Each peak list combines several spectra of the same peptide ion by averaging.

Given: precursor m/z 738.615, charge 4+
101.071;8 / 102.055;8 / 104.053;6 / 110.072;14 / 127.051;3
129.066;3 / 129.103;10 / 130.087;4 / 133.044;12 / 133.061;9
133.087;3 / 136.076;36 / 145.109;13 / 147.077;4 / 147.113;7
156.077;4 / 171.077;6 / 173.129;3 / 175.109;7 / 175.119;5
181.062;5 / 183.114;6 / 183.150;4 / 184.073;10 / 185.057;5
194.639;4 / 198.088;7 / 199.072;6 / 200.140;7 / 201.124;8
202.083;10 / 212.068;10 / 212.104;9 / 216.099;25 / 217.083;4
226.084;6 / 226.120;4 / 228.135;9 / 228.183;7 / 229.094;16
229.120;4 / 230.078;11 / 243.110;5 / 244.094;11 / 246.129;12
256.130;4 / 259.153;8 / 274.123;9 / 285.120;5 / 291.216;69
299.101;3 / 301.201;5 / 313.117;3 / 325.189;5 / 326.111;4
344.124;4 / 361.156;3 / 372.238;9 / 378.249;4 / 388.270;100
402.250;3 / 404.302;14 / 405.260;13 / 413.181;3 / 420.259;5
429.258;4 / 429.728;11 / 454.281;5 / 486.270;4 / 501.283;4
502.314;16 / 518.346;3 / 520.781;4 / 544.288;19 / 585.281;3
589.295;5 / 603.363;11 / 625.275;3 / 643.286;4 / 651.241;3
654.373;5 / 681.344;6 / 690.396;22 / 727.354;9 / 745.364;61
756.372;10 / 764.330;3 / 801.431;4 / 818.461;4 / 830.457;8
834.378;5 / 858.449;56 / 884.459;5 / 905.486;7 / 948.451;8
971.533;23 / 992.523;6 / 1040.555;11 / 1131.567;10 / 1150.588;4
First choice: [+144.1021]-NLGDSNLLC[+57.0215]ISQNNNGTSSQSTNPK[+144.1021]
Chance of being right: 0.99
Formula: C113[13C]6H199N37[15N]2O46S; Share of listed intensity explained: 62%
Peak assignments: 101.071 is Imm-Q, 133.044 is Imm-C(cam), 145.109 is whole tag, 173.129 is internal IS-CO, 183.114 is internal IS-H2O, 184.073 is internal SN-H2O, 194.639 is y2^2+, 198.088 is internal SQ-H2O, 200.140 is internal NL-CO, 201.124 is internal IS, 202.083 is internal SN, 212.104 is internal NP, 216.099 is internal SQ, 228.135 is internal NL, 229.094 is internal NN, 243.110 is internal QN, 246.129 is internal LC[+57.0215]-CO, 259.153 is b1, 274.123 is internal LC[+57.0215], 291.216 is y1, 361.156 is internal C[+57.0215]IS, 372.238 is b2, 388.270 is y2, 429.258 is b3, 502.314 is y3, 544.288 is b4, 603.363 is y4, 690.396 is y5, 727.354 is b6-H2O, 745.364 is b6, 801.431 is y6-NH3, 818.461 is y6, 830.457 is a7, 858.449 is b7, 905.486 is y7, 971.533 is b8, 992.523 is y8, 1131.567 is b9, 1150.588 is y10

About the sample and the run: The biological material was derived from Plasmodium falciparum. The method of fragmentation was HCD.